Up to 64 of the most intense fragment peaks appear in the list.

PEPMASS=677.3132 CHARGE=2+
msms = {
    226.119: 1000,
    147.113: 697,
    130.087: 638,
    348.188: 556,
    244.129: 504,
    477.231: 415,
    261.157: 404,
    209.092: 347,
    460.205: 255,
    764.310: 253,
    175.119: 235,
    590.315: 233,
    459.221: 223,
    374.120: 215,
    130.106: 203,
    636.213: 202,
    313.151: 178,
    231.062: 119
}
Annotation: y1-NH3 130.087, y1 147.113, b2-H2O 226.119, internal DD 231.062, b2 244.129, y2 261.157, y3 348.188, internal DEE 374.120, y4-H2O 459.221, y4-NH3 460.205, y4 477.231, y5 590.315, b6 764.310
Top candidate: KDDEEFIESNK (confident)
Chemical formula: C57H88N14O24 | Monoisotopic mass: 1352.6096 Da | Precursor mass error: +1.7 ppm | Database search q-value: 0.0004 | Source protein: Ceruloplasmin (CP, F6PQ46) | Observed mass: 1352.612 Da | Order taken from the database: K1-D2, D3-F6

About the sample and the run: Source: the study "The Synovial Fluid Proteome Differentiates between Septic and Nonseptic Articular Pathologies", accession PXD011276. Sample organism: Equus caballus. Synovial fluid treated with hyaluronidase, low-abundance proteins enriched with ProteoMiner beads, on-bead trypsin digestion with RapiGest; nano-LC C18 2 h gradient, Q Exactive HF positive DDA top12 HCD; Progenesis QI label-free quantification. Experimental condition: material: synovial fluid; health: osteoarthritis; extract: ProteoMiner low-abundance protein enrichment, on-bead tryptic digest. Enzyme used for proteolysis: trypsin.